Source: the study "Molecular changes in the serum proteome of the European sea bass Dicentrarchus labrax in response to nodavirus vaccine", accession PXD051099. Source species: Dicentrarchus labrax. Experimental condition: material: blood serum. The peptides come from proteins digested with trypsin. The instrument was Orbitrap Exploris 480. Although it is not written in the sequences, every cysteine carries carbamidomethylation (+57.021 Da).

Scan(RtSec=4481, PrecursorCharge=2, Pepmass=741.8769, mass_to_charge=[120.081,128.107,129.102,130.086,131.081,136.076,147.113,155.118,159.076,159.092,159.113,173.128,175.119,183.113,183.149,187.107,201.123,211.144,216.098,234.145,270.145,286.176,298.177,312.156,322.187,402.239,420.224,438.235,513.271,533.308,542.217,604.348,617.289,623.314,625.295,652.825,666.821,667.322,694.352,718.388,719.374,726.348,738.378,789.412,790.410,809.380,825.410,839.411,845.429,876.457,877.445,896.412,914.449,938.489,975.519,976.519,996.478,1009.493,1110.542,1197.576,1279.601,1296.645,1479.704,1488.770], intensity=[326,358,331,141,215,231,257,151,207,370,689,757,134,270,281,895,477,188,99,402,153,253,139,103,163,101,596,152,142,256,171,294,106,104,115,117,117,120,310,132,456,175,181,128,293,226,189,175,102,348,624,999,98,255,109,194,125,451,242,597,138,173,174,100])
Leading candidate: SVVSTISDATAEFR
Est. probability: 0.99
Lower-ranked matches: none found
Chemical formula: C63H103N17O24; Theoretical neutral mass: 1481.7362 Da; Precursor error: +2.1 ppm; Intensity explained: 33%; Bonds covered: 10 of 13; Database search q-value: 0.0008; Protein match: Apolipoprotein A-I (LOC127362115, A0A8P4GDQ8); Protein's organism: Dicentrarchus labrax; Order not shown by the fragments: S1-V2, T10-E12
Labelled peaks: y1 = 175.119, y2 = 322.187, y5 = 623.314, y6 = 694.352, y7 = 809.380, y8 = 896.412, y9 = 1009.493, y10 = 1110.542, y11 = 1197.576, y12 = 1296.645, b2 = 187.107, b3 = 286.176, a2 = 159.113, F immonium = 120.081